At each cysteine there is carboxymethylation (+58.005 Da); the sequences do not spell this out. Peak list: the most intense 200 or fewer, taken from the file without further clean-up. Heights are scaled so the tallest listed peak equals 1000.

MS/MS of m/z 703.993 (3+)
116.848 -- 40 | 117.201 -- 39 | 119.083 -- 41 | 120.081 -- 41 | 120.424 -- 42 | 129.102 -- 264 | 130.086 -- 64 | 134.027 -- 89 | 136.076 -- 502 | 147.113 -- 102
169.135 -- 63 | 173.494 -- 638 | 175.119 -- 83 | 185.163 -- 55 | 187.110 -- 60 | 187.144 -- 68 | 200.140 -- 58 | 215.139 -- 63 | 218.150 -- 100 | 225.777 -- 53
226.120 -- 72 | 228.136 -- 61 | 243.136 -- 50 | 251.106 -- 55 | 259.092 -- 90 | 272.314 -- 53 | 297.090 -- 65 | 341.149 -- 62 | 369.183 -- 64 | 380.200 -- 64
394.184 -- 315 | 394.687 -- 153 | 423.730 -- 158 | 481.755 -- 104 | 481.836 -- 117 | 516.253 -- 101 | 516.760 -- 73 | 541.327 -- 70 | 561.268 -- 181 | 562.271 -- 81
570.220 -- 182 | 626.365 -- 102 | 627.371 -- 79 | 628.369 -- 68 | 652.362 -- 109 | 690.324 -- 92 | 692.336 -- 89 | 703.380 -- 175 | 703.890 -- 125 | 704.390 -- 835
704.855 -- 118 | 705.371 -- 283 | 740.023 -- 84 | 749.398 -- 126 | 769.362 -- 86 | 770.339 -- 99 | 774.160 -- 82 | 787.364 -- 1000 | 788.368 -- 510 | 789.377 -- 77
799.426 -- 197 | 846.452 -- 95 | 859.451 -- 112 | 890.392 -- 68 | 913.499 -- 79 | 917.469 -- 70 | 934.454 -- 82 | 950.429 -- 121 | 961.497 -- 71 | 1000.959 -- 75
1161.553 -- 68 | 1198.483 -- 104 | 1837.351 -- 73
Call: AKEVLEEISCYPENNDAK (firm)
Mods: only the fixed ones
Protein's organism: Homo sapiens
Stretches of unproven order: A1-K2, E3-E7, S9-C10, P12-E13, N14-D16
Matched peaks: 147.113 = y1 +K, 218.150 = y2 +A, 561.268 = y5 +NND, 787.364 = y7 +PE, 394.184 = y7++, 950.429 = y8 +Y, 1198.483 = y10 +SC, 200.140 = b2 +AK, 799.426 = b7, 129.102 = y1-H2O, 130.086 = y1-NH3, 769.362 = y7-H2O, 770.339 = y7-NH3, 652.362 = b6-H2O, 215.139 = int LE-CO, 243.136 = int LE, 259.092 = int EE, 341.149 = int PEN, 570.220 = int PENND, 136.076 = immonium Y, 394.687 = y7++ iso1, 562.271 = y5 iso1, 788.368 = y7 iso1, 789.377 = y7 iso2

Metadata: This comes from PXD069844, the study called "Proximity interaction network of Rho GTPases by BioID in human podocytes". The sample comes from Homo sapiens. Sample conditions: material: immortalized podocytes, streptavidin pulldown; treatment: BioID bait Cdc42; genotype: wild type. Digestion was done with trypsin. MS used: Orbitrap Fusion.